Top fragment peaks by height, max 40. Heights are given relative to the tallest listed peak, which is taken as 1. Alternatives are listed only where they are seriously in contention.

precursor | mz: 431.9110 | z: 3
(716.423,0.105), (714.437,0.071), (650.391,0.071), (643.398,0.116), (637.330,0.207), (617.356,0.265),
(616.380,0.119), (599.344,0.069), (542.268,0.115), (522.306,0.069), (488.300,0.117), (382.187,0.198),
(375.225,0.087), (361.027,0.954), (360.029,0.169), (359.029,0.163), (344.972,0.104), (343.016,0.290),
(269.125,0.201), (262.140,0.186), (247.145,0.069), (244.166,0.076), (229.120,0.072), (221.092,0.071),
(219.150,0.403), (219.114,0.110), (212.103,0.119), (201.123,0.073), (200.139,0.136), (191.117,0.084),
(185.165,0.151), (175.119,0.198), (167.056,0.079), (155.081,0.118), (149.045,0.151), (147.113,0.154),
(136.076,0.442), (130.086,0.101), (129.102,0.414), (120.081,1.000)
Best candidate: GVYSSAIDVVRK
P(correct): 0.30
Alternatives: GVYSSALDVVRK, 0.30
The sequence fits with Ile and with Leu.
Observed mass: 1292.711 Da
Matched peaks for the leading candidate:
  129.102 a2
  130.086 y1-17
  136.076 immonium Y
  147.113 y1
  599.344 y5-17
  616.380 y5

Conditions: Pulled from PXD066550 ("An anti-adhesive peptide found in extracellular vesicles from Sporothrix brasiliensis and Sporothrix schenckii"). This one is from Sporothrix sp. Enzymatic digestion was performed using trypsin. Acquisition details: instrument Orbitrap Exploris 480, fragmentation HCD.